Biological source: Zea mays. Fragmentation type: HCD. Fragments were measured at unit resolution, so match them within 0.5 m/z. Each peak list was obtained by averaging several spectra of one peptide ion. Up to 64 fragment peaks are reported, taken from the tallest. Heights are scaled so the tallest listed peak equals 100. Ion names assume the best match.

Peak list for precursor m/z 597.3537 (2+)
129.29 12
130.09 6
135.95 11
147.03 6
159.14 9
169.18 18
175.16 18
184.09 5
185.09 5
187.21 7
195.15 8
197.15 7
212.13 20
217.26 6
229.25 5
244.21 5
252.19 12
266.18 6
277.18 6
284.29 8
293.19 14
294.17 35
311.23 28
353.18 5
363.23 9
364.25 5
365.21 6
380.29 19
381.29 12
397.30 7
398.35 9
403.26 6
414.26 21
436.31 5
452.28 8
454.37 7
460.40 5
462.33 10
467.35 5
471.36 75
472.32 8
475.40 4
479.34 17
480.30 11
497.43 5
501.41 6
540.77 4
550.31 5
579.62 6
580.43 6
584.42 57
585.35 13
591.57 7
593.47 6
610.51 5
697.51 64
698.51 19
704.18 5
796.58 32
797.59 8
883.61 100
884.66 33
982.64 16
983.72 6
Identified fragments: 175.16: y1 +R | 414.26: y4 +PAA | 471.36: y5 +G | 584.42: y6 +L | 697.51: y7 +L | 796.58: y8 +V | 883.61: y9 +S | 982.64: y10 +V | 212.13: b2 +NP | 311.23: b3 +V | 398.35: b4 +S | 497.43: b5 +V | 610.51: b6 +L | 229.25: y2-NH3 | 397.30: y4-NH3 | 454.37: y5-NH3 | 195.15: b2-NH3 | 293.19: b3-H2O | 294.17: b3-NH3 | 380.29: b4-H2O | 479.34: b5-H2O | 593.47: b6-NH3 | 184.09: a2 | 472.32: y5 iso1 | 585.35: y6 iso1 | 698.51: y7 iso1 | 797.59: y8 iso1 | 884.66: y9 iso1 | 983.72: y10 iso1
Proposed peptide: NPVSVLLGPAAR
How sure: secure
Mods: none; Chemical formula: C53H92N16O15; Cleavages seen: 8 of 11; Order not fixed by the main ion series: N1-P2, P9-A11